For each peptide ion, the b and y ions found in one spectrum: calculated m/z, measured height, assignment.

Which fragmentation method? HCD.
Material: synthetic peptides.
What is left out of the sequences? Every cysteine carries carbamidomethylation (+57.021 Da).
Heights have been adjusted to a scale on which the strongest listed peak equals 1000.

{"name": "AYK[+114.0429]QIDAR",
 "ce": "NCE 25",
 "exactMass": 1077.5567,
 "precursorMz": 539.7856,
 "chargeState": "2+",
 "mzs": [175.119, 235.108, 246.156, 361.183, 422.735, 474.267, 477.246, 504.267, 602.326, 605.304, 718.388, 833.415, 844.464],
 "intensities": [100, 130, 780, 270, 940, 310, 460, 440, 1000, 110, 170, 280, 570],
 "assignment": ["y(1)", "b(2)", "y(2)", "y(3)", "y(6)²⁺", "y(4)", "b(3)", "y(7)²⁺", "y(5)", "b(4)", "b(5)", "b(6)", "y(6)"]}

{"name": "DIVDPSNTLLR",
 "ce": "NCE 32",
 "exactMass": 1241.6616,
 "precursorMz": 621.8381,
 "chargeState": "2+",
 "mzs": [175.119, 229.118, 288.203, 328.187, 400.735, 401.287, 443.214, 458.248, 502.335, 616.378, 703.410, 800.462, 915.489, 1014.558],
 "intensities": [40, 370, 10, 40, 250, 10, 20, 20, 20, 40, 90, 1000, 310, 180],
 "assignment": ["y(1)", "b(2)", "y(2)", "b(3)", "y(7)²⁺", "y(3)", "b(4)", "y(8)²⁺", "y(4)", "y(5)", "y(6)", "y(7)", "y(8)", "y(9)"]}

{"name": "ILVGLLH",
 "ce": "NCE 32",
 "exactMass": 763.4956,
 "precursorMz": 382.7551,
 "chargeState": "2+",
 "mzs": [156.077, 227.175, 269.161, 382.245, 383.265, 439.266, 496.349, 538.335, 651.419],
 "intensities": [1000, 200, 340, 30, 80, 220, 10, 310, 100],
 "assignment": ["y(1)", "b(2)", "y(2)", "y(3)", "b(4)", "y(4)", "b(5)", "y(5)", "y(6)"]}

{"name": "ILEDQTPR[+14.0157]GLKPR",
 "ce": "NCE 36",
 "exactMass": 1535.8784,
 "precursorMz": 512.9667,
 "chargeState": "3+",
 "mzs": [175.119, 227.175, 272.172, 400.267, 419.275, 469.798, 512.775, 533.828, 570.372, 591.341, 655.862, 712.404],
 "intensities": [40, 80, 50, 10, 50, 30, 20, 390, 50, 230, 1000, 600],
 "assignment": ["y(1)", "b(2)", "y(2)", "y(3)", "y(7)²⁺", "y(8)²⁺", "b(9)²⁺", "y(9)²⁺", "y(5)", "y(10)²⁺", "y(11)²⁺", "y(12)²⁺"]}

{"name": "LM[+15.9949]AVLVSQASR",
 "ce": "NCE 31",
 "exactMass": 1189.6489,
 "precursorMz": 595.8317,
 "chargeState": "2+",
 "mzs": [175.119, 261.127, 262.151, 332.164, 333.188, 431.232, 461.247, 539.290, 544.316, 548.279, 643.385, 647.347, 760.431, 859.500, 930.537, 1077.572],
 "intensities": [120, 480, 40, 600, 30, 260, 60, 40, 70, 500, 10, 530, 950, 350, 1000, 30],
 "assignment": ["y(1)", "b(2)", "y(2)", "b(3)", "y(3)", "b(4)", "y(4)", "y(10)²⁺", "b(5)", "y(5)", "b(6)", "y(6)", "y(7)", "y(8)", "y(9)", "y(10)"]}

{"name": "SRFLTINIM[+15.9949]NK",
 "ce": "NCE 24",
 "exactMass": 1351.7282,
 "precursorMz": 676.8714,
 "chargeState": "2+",
 "mzs": [718.425, 832.468, 945.552, 1092.587],
 "intensities": [500, 500, 1000, 1000],
 "assignment": ["b(6)", "b(7)", "b(8)", "b(9)"]}

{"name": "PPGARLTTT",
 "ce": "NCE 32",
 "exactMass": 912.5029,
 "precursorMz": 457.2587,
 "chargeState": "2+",
 "mzs": [120.066, 195.113, 221.113, 296.682, 347.206, 397.730, 408.732, 479.272, 592.357, 662.383, 693.404, 719.405, 794.452, 816.457],
 "intensities": [310, 20, 150, 20, 50, 40, 510, 200, 240, 50, 260, 320, 90, 1000],
 "assignment": ["y(1)", "b(2)", "y(2)", "b(6)²⁺", "b(7)²⁺", "b(8)²⁺", "y(8)²⁺", "b(5)", "b(6)", "y(6)", "b(7)", "y(7)", "b(8)", "y(8)"]}